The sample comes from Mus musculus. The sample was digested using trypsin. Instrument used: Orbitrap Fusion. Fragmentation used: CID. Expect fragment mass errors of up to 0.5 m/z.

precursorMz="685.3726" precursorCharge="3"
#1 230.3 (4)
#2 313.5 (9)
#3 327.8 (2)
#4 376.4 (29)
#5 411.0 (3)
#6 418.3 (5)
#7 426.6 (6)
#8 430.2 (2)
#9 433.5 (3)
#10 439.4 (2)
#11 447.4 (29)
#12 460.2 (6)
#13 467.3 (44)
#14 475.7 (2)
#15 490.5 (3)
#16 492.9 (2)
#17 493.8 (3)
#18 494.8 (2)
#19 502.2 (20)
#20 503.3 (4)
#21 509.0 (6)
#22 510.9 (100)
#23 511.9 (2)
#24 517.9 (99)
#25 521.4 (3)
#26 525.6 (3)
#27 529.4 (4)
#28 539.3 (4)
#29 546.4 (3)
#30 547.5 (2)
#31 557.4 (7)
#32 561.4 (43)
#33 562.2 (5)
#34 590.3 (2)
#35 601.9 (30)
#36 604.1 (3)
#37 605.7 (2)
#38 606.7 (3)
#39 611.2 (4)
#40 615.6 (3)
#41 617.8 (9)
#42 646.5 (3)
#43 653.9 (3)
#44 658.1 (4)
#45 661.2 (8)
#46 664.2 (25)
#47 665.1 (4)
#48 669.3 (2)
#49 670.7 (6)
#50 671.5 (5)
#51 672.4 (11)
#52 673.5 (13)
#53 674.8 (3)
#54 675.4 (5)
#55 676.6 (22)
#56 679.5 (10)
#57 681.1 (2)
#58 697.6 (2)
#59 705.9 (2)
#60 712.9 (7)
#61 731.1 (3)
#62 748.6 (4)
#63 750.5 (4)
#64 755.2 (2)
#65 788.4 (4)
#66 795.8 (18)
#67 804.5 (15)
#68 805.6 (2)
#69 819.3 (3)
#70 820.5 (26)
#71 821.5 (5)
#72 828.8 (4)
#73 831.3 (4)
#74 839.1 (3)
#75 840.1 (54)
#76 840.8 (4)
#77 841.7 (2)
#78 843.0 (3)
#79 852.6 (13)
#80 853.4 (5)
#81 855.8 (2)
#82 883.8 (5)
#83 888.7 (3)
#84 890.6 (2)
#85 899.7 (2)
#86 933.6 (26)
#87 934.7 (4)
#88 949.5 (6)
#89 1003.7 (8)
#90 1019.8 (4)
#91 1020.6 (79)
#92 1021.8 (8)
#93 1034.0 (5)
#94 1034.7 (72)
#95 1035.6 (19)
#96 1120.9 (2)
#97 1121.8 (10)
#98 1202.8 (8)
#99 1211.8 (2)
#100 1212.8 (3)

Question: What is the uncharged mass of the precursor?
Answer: It is 2053.096 Da, since (m/z − 1.00728) × 3 gives that value.

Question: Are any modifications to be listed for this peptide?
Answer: Yes. Reportable: a TMT 6/10/11-plex tag on the N-terminus and a TMT 6/10/11-plex tag on K15.

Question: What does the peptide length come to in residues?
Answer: Number of residues: 15.

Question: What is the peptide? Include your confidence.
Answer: [+229.1629]-GSFPAMITPAYQNAK[+229.1629]
Match probability: 99%

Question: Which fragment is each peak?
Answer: {"376.4": "y1", "447.4": "y2", "852.6": "y5", "1020.6": "y7", "510.9": "y7 2+", "1121.8": "y8", "617.8": "y9 2+", "521.4": "b3", "820.5": "b6", "933.6": "b7", "467.3": "b7 2+", "1034.7": "b8", "517.9": "b8 2+", "1202.8": "b10", "601.9": "b10 2+", "804.5": "b13 2+", "840.1": "b14 2+", "561.4": "y3 or y8 2+", "672.4": "y4-NH3 or b5-NH3", "679.5": "precursor-H2O 3+", "821.5": "b6 13C", "853.4": "y5 13C", "934.7": "b7 13C", "1021.8": "y7 13C", "1035.6": "b8 13C"}

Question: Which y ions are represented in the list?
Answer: y1, y2, y5, y7, y8 and y9.